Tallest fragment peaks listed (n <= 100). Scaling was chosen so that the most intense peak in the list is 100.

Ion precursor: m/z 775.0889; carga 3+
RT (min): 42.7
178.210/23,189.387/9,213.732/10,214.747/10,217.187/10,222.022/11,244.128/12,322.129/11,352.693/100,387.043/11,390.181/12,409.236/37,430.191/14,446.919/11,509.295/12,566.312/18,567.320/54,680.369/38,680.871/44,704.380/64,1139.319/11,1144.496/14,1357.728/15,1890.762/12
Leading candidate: RPEIAHLISGGLDLIFDKETV (high)
Theoretical neutral mass: 2322.2583 Da
Cleavages seen: 6 of 20
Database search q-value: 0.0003
Protein: Aromatic amino acid hydroxylase (Fjoh_1902, A5FIM7)
Position in protein: 565-585
Measured neutral mass: 2322.245 Da
Residues the ladder does not order: R1-A5, I8-S9, L12-D13, L14-V21
Peak annotations:
| m/z | ion |
|---|---|
| 352.693 | b6++ |
| 704.380 | b6+ |
| 567.320 | b5+ |
| 680.871 | b13++ 13C |
| 680.369 | b13++ |
| 409.236 | b7++ |
| 566.312 | b11++ |
| 509.295 | b9++ |
| 244.128 | int DK |

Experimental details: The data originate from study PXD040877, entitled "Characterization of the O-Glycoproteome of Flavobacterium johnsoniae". Species: Flavobacterium johnsoniae UW101. Recorded for this sample: strain: UW101; material: soluble fraction; extract: SDS-PAGE gel bands, trypsin digest. The peptides come from proteins digested with trypsin. Instrument used: Orbitrap Fusion Lumos.